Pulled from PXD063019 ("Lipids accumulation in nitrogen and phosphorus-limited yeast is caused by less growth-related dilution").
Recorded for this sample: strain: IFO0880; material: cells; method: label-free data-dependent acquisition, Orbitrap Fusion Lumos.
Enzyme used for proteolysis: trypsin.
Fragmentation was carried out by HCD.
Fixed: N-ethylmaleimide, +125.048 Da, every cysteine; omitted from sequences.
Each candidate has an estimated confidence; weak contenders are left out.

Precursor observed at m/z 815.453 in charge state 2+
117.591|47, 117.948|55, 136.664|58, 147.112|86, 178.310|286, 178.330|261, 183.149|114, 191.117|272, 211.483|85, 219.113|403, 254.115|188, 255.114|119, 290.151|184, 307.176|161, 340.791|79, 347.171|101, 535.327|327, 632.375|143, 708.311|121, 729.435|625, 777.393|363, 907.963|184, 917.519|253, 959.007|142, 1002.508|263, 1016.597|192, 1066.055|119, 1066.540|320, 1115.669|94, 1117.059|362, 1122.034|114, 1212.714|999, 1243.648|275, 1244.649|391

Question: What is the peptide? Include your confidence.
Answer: AFAQPVVSTPPPPPPK [99%]

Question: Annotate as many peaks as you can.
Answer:
147.112  y1
191.117  a2
219.113  b2
290.151  b3
347.171  internal FAQ
535.327  y5
632.375  y6
729.435  y7
917.519  y9
1016.597  y10
1115.669  y11
1212.714  y12